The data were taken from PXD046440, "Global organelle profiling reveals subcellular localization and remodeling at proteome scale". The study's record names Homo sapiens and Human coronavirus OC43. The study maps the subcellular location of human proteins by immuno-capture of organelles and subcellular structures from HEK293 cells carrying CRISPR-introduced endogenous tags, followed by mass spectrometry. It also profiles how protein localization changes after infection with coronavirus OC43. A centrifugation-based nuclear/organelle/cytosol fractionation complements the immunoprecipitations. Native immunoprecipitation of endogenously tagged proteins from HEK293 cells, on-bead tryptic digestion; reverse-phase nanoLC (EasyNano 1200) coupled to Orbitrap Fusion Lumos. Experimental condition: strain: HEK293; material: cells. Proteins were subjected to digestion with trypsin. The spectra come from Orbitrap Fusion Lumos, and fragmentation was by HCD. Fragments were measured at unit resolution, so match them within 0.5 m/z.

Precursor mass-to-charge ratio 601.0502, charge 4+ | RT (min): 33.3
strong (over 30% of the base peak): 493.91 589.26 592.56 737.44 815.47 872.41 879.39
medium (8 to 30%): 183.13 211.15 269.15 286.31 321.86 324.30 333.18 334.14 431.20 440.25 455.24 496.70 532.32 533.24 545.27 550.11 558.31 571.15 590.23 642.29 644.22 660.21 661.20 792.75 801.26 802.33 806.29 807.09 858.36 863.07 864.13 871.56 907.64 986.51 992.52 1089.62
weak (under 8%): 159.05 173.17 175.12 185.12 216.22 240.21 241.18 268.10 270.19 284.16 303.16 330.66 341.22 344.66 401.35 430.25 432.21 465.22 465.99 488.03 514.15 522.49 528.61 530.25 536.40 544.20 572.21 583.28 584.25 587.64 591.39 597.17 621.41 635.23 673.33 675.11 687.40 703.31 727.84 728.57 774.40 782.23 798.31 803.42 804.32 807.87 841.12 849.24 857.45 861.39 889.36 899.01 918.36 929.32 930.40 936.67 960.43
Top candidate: RLC(+57.02)QENQWLRDELAGTQQR
Probability correct: 99%
Close rivals: nothing close
Chemical formula: C99H161N35O33S; Calculated monoisotopic mass: 2400.1717 Da; Precursor mass error: +0.0 ppm; Share of listed intensity explained: 21%; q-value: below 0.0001; Organism: Homo sapiens; Neutral mass: 2400.172 Da
Ions assigned:
m/z 175.12: y(1) +R
m/z 303.16: y(2) +Q
m/z 431.20: y(3) +Q
m/z 532.32: y(4) +T
m/z 589.26: y(5) +G
m/z 660.21: y(6) +A
m/z 644.22: y(11)++
m/z 858.36: y(14)++ +NQW
m/z 430.25: b(3) +RLC(+57.02)
m/z 687.40: b(5) +QE
m/z 929.32: b(7) +NQ
m/z 871.56: b(13)++
m/z 642.29: y(6)-H2O
m/z 558.31: b(4) or b(8)++
m/z 801.26: b(6) or y(13)++
m/z 159.05: imm W
m/z 432.21: y(3) isotope
m/z 661.20: y(6) isotope